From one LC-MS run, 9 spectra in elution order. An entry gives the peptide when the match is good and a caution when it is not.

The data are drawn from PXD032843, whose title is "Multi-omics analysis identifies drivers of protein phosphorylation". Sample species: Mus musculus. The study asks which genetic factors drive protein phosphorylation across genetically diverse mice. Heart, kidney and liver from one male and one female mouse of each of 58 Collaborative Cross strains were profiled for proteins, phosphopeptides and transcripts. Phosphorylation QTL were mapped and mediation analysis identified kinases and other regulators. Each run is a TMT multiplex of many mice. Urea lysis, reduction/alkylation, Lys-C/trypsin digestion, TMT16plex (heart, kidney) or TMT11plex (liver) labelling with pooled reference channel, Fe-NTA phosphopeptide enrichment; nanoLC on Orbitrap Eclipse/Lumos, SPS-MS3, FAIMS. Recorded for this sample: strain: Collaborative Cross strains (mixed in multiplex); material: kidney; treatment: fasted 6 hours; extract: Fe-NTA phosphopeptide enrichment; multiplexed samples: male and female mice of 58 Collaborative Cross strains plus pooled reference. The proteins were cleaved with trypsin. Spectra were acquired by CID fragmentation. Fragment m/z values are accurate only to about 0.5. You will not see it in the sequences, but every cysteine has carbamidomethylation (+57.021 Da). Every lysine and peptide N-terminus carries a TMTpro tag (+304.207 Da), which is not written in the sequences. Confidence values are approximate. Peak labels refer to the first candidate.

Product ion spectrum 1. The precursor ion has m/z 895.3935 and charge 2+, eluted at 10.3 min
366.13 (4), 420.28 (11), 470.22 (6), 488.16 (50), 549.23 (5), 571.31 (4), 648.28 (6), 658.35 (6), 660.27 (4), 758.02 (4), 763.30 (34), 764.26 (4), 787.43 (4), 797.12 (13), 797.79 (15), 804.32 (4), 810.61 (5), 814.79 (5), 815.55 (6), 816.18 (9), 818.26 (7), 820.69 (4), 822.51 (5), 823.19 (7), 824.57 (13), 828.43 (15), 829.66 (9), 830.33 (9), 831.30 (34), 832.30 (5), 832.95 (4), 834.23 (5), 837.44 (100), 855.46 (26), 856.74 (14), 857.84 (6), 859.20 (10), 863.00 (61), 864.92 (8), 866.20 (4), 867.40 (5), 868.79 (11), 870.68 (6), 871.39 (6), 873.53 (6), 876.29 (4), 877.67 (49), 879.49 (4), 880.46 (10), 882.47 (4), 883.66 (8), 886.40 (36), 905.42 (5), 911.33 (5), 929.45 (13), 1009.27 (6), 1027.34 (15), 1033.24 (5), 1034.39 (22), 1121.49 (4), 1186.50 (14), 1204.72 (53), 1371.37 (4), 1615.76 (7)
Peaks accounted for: y4 = 488.16, y9 = 1027.34, b1 +D = 420.28, b2 +E = 549.23, b3 +V = 648.28, b4 +D = 763.30, b5 +A = 834.23, b6 +A = 905.42, b7 +E = 1034.39, b8 +S = 1121.49, y4-H2O = 470.22, y5-H3PO4 = 571.31, y6-H3PO4 = 658.35, y7-H3PO4 = 787.43, y7-H2O = 867.40, y9-H3PO4 = 929.45, y9-H2O = 1009.27, precursor-H2O++ = 886.40, b4 M+1 = 764.26
First choice: DEVDAAEST(ph)PTDR
Match probability: 95%
Molecular formula: C63[13C]7H114N17[15N]2O33P
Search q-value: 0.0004
Neutral mass: 1788.772 Da
Order not shown by the fragments: P10-R13

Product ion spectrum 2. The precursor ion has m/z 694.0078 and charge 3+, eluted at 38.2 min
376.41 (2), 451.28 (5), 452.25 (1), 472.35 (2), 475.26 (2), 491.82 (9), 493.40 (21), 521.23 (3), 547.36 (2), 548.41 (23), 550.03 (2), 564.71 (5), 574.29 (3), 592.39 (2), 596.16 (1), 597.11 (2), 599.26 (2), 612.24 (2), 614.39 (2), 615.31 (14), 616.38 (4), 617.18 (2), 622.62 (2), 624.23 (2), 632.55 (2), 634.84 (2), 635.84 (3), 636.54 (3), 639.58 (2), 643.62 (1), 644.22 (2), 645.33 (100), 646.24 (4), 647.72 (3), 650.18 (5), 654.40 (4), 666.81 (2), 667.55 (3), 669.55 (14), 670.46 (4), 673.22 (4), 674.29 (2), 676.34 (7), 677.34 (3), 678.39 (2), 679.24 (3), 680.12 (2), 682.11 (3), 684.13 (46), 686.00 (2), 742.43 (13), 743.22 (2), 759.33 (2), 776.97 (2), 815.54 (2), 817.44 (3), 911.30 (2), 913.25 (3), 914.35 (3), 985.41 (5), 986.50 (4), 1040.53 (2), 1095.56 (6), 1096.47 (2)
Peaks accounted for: y9 = 985.41, y9++ = 493.40, y11++ +EL = 614.39, b5++ = 491.82, b6 +L = 1095.56, b6++ = 548.41, b8++ +PP = 645.33, y12-H2O++ = 669.55, y9 M+1 = 986.50, b6 M+1 = 1096.47
First choice: YQEQELPPS(ph)PPSAPR
Match probability: 80%
Also possible: YQEQELPPSPPS(ph)APR (10%)
Positional isomers that this scan does not fully resolve.
Neutral mass: 2079.002 Da

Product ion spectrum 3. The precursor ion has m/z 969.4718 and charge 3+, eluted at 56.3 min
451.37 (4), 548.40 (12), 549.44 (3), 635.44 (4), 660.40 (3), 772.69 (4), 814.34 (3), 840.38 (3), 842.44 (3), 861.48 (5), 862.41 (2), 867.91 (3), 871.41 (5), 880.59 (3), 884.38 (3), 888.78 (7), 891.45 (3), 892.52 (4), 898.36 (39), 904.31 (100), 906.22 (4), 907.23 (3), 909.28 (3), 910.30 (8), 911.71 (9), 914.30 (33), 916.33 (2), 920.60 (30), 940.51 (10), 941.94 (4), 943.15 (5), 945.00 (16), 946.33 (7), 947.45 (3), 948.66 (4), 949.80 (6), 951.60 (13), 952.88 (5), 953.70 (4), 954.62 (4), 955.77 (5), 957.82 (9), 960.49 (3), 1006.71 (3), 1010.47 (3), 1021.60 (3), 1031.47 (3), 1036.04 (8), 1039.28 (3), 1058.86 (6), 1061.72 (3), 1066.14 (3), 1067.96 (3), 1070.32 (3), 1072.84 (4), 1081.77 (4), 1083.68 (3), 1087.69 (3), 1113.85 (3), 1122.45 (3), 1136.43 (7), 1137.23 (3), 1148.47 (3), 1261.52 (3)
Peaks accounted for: y1 +K = 451.37, y2 +P = 548.40, y3 +S = 635.44, b3 +HAF = 660.40, b8-H3PO4 = 1083.68, b15-H3PO4++ = 911.71, b18-H3PO4++ = 1087.69, y14-H2O++ or y14-NH3++ = 898.36, y2 M+1 = 549.44
First choice: HAFS(ph)PVASVES(ph)ASGETLHSPK
Match probability: 30%
Also possible: HAFS(ph)PVASVESAS(ph)GETLHSPK (25%); HAFS(ph)PVAS(ph)VESASGETLHSPK (15%); HAFS(ph)PVASVESASGET(ph)LHSPK (15%)
Positional isomers that this scan does not fully resolve.
Neutral mass: 2905.394 Da

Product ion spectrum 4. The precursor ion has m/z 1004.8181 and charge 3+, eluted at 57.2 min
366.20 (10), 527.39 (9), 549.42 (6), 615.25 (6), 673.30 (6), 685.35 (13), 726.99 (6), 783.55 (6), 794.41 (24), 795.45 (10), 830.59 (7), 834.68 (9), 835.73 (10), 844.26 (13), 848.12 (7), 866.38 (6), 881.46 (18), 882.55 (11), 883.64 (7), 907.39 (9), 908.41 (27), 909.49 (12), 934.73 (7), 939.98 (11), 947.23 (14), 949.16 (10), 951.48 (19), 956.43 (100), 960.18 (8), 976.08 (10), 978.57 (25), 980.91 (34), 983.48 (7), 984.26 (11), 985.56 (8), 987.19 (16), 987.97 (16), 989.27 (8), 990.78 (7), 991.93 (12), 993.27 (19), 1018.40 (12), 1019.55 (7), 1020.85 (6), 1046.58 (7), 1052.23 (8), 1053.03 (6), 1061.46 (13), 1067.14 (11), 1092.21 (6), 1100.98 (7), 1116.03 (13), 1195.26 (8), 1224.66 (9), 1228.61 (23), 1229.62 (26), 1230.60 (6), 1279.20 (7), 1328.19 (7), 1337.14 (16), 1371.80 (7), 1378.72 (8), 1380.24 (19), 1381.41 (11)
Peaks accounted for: y5 = 527.39, y8 +PGL = 794.41, y9 +S = 881.46, y10 +H = 1018.40, y12 +PL = 1228.61, y14++ +SH = 726.99, y15++ +L = 783.55, y16++ +E = 848.12, y21++ = 1116.03, b3 +YGC = 685.35, b6-H3PO4 = 908.41, b15-H3PO4++ = 949.16, b17-H3PO4++ = 1061.46, b17-H2O++ = 1100.98, y8 M+1 = 795.45, y9 M+1 = 882.55, b6-H3PO4 M+1 = 909.49, y10 M+1 = 1019.55
First choice: YGCPGS(ph)PSQELSHPLHSPGLPAPSR
Match probability: 65%
Also possible: YGCPGSPS(ph)QELSHPLHSPGLPAPSR (30%)
Positional isomers that this scan does not fully resolve.
Neutral mass: 3011.432 Da

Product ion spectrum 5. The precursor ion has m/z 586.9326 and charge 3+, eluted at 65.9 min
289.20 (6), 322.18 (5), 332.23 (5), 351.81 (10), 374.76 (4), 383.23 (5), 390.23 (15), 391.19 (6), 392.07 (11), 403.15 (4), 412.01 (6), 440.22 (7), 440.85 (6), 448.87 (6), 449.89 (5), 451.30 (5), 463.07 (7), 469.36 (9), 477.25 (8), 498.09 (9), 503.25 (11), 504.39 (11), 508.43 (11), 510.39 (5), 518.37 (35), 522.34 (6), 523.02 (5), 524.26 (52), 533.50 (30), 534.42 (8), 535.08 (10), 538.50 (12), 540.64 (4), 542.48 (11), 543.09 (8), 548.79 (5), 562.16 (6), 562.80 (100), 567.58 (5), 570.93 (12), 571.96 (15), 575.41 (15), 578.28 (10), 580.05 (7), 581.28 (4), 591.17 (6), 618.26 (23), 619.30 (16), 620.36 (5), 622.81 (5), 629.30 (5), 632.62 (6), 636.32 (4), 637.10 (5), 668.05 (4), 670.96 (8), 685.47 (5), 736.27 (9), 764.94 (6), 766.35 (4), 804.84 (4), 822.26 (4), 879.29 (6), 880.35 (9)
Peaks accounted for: y2 +NR = 289.20, y3 +T = 390.23, y4 +L = 503.25, y5 +D = 618.26, y6++ +F = 383.23, y7 +G = 822.26, y8 +G = 879.29, y8++ = 440.22, b4 = 880.35, b5++ +G = 469.36, b6++ +G = 498.09, b10++ = 736.27
First choice: T(ph)CSFGGFDLTNR
Match probability: 50%
Also possible: TCS(ph)FGGFDLTNR (40%)
Positional isomers that this scan does not fully resolve.
Neutral mass: 1757.776 Da

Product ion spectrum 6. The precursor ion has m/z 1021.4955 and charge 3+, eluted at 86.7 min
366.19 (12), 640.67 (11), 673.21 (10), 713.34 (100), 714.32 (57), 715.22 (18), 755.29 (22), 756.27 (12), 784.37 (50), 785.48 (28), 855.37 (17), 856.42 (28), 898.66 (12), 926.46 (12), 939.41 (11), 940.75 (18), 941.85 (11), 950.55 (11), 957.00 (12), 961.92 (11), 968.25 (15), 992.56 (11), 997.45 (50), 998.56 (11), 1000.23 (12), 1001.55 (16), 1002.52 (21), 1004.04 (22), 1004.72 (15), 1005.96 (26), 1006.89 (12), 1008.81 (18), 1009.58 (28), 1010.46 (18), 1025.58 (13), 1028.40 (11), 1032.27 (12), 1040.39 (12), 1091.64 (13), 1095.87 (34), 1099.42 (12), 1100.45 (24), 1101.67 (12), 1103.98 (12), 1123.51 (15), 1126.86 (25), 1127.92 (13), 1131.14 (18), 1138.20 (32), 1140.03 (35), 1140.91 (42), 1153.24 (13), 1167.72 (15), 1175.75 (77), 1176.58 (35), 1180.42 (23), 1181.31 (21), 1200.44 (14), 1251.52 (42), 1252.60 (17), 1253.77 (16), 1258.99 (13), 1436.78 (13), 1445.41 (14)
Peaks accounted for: y6 = 713.34, y7 +A = 784.37, y8 +A = 855.37, y9 +A = 926.46, b4 = 755.29, b6 +PS = 939.41, b9 +AAV = 1180.42, b10 +A = 1251.52, b19++ = 1025.58, b22++ +SAA = 1140.03, b23++ +A = 1175.75, b22-H2O++ = 1131.14, y6 M+1 = 714.32, b4 M+1 = 756.27, y7 M+1 = 785.48, b9 M+1 = 1181.31, b10 M+1 = 1252.60
First choice: S(ph)PGEPSAAVAPAAAGCEAASAAAPAALWR
Match probability: 85%
Also possible: SPGEPS(ph)AAVAPAAAGCEAASAAAPAALWR (5%)
Positional isomers that this scan does not fully resolve.
Molecular formula: C123[13C]7H206N35[15N]2O44PS
Neutral mass: 3061.465 Da
Order not shown by the fragments: S1-E4, P5-S6, A7-V9, P11-A19, P24-R29

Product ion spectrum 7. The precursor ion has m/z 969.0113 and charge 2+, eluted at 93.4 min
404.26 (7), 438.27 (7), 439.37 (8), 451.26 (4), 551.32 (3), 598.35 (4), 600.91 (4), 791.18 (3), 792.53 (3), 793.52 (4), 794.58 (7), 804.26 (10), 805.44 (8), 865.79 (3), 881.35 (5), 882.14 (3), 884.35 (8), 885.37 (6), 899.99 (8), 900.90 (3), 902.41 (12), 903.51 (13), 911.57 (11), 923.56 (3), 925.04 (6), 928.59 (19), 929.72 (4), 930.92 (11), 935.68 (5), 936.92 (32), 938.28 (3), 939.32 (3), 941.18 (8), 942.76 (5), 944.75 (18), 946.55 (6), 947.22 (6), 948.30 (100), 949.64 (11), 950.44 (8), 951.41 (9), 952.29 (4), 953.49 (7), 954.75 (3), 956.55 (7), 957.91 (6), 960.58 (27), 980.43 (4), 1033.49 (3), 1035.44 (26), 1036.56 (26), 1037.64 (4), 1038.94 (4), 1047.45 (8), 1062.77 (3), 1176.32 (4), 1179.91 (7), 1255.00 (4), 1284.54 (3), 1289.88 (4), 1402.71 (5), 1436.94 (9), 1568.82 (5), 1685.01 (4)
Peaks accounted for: y8 = 902.41, b1 +V = 404.26, b2 +F = 551.32, b4 +LE = 793.52, b6 +EL = 1035.44, y4-H3PO4 = 438.27, y8-H3PO4 = 804.26, y8-H2O = 884.35
First choice: VFLEELPPATPS(ph)PR
Match probability: 75%
Also possible: VFLEELPPAT(ph)PSPR (25%)
Positional isomers that this scan does not fully resolve.
Neutral mass: 1936.008 Da

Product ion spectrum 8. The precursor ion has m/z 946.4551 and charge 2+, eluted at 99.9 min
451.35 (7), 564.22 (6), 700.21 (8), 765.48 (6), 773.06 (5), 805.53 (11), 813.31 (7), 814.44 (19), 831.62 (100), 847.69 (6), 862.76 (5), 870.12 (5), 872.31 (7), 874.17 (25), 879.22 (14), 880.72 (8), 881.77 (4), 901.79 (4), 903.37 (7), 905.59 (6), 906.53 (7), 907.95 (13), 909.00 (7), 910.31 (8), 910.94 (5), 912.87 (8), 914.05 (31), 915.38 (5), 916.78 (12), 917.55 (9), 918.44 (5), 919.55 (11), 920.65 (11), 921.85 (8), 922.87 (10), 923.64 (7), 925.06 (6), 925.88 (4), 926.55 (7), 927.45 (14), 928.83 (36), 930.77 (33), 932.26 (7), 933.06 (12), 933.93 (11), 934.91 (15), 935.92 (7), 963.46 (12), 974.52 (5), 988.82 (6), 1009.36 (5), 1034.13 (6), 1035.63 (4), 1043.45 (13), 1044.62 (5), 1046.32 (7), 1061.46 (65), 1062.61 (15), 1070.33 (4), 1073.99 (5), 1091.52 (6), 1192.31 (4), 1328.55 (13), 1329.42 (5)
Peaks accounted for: y5 = 564.22, y8 +PGL = 831.62, b6 = 1061.46, b9 +PGL = 1328.55, y8-H2O = 813.31, y9-H2O = 927.45, b6-H3PO4 = 963.46, b6-H2O = 1043.45, a5 = 919.55, b6 M+1 = 1062.61, b9 M+1 = 1329.42
First choice: NLS(ph)FTNPGLDTTDL
Match probability: 55%
Neutral mass: 1890.896 Da

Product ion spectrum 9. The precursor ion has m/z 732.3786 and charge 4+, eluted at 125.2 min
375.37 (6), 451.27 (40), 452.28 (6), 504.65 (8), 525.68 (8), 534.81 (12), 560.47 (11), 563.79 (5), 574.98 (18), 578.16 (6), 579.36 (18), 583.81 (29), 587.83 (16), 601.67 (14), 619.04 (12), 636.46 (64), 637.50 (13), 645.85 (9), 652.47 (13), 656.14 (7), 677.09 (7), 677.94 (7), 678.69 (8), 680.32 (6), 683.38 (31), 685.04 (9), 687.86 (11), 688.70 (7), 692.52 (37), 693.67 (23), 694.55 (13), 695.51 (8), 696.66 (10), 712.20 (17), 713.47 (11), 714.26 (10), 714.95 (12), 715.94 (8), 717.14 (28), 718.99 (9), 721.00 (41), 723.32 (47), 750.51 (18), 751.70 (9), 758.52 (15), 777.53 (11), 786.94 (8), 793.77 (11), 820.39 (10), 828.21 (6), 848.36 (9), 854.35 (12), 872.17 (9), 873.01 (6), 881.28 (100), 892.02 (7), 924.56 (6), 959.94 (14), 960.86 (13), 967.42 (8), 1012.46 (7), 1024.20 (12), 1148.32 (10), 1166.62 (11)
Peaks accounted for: y1 +K = 451.27, y2 +Q = 579.36, y3 +G = 636.46, y4++ +L = 375.37, y13++ = 881.28, y15++ +GT = 959.94, b4 = 848.36, b7 +CGT = 1166.62, b3-H2O = 683.38, b4-H3PO4 = 750.51, b12-H2O++ = 854.35, a4 = 820.39, y1 M+1 = 452.28, y3 M+1 = 637.50, b4-H3PO4 M+1 = 751.70
First choice: TNT(ph)FCGTPDYIAPEILLGQK
Match probability: 50%
Also possible: T(ph)NTFCGTPDYIAPEILLGQK (45%)
Positional isomers that this scan does not fully resolve.
Neutral mass: 2925.485 Da